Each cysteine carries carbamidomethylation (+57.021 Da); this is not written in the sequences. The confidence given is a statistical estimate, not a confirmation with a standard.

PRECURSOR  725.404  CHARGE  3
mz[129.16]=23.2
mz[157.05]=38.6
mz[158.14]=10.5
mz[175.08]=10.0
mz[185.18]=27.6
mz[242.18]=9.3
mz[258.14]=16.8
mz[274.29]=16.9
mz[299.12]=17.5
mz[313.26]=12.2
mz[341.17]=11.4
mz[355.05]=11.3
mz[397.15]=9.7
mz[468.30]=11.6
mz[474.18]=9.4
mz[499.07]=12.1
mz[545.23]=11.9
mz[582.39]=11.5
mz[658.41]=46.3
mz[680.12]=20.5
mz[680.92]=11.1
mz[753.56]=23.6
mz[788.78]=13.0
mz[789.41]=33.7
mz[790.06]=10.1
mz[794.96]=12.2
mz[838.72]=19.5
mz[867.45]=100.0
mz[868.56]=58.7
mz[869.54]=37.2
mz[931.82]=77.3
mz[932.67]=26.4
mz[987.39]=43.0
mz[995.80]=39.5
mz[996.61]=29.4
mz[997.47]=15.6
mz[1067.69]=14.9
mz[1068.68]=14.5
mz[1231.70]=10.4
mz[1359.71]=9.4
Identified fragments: 175.08 y1 +R, 274.29 y2 +V, 474.18 y4 +AE, 658.41 y6 +LA, 868.56 y8 +PL, 996.61 y9 +K, 499.07 y9++, 1067.69 y10 +A, 680.12 y12++ +QY, 789.41 y14++ +AF, 838.72 y15++ +V, 867.45 y16++ +G, 931.82 y17++ +E, 995.80 y18++ +Q, 185.18 b2 +AL, 313.26 b3 +Q, 545.23 y5 or b10-H2O++, 753.56 y13++ or y7-H2O, 869.54 y8 isotope, 997.47 y9 isotope
Possible sequences:
- ALQEGVAFQYAKPLLAAEVR (near certain)
PTMs: none
Formula: C100H160N26O28
Theoretical neutral mass: 2173.1895 Da
Intensity explained: 66%
Cleavages seen: 13 of 19
Neutral mass: 2173.190 Da
Order not shown by the fragments: A1-L2, A7-F8, Q9-Y10, P13-L14, L15-A16, A17-E18

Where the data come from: Organism of origin: Danio rerio. Sample conditions: material: extracellular vesicles. Proteolysis was carried out with trypsin. MS/MS on LTQ Orbitrap, fragmentation by HCD. Fragment masses are of low resolution, good to about 0.5 m/z.